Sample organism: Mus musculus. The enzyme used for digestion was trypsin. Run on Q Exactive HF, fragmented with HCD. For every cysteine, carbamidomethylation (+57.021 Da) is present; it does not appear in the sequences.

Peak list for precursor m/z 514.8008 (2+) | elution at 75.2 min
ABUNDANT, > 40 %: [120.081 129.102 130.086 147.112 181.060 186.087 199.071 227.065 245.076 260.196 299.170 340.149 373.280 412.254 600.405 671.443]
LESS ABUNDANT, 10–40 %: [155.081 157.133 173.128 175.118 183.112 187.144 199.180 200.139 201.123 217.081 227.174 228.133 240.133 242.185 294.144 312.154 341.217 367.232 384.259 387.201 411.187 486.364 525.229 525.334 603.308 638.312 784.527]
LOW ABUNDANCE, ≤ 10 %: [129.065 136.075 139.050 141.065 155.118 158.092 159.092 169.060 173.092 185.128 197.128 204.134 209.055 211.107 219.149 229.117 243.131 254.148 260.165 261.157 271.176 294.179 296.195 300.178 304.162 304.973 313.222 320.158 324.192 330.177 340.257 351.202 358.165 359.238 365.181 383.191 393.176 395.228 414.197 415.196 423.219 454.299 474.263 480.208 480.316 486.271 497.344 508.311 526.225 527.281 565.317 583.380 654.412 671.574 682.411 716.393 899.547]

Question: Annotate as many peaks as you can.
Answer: {"y1": 147.112, "y2": 260.196, "y3": 373.280, "y4": 486.364, "y5": 600.405, "y6": 671.443, "y7": 784.527, "y8": 899.547, "b2": 245.076, "y1-18": 129.102, "y1-17": 130.086, "y2-18": 242.185, "y5-17": 583.380, "y6-17": 654.412, "b2-18": 227.065, "b3-18": 340.149, "b4-18": 411.187, "b5-18": 525.229, "b6-18": 638.312, "a2": 217.081, "internal-LA-28": 157.133, "internal-AN-28": 158.092, "internal-LA": 185.128, "internal-AN": 186.087, "internal-LL-28": 199.180, "internal-NL-28": 200.139, "internal-DL-28": 201.123, "internal-LL": 227.174, "internal-NL": 228.133, "internal-DL": 229.117, "internal-LAN": 299.170, "internal-LLL": 340.257, "internal-NLL": 341.217, "internal-LANL": 412.254, "internal-DLAN": 414.197, "internal-NLLL": 454.299}

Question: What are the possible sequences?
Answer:
  EDLANLLLK (99%)

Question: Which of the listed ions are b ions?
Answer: b2.

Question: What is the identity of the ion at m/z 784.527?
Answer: m/z 784.527 corresponds to y7, i.e. the last 7 residues (LANLLLK), charge 1+.

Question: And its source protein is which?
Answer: NACHT, LRR and PYD domains-containing protein 4C (Nlrp4c, Q3TKR3), residues 52 to 60; the same sequence is also encoded elsewhere (other genes: 3).

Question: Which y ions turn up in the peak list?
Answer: y1, y2, y3, y4, y5, y6, y7 and y8.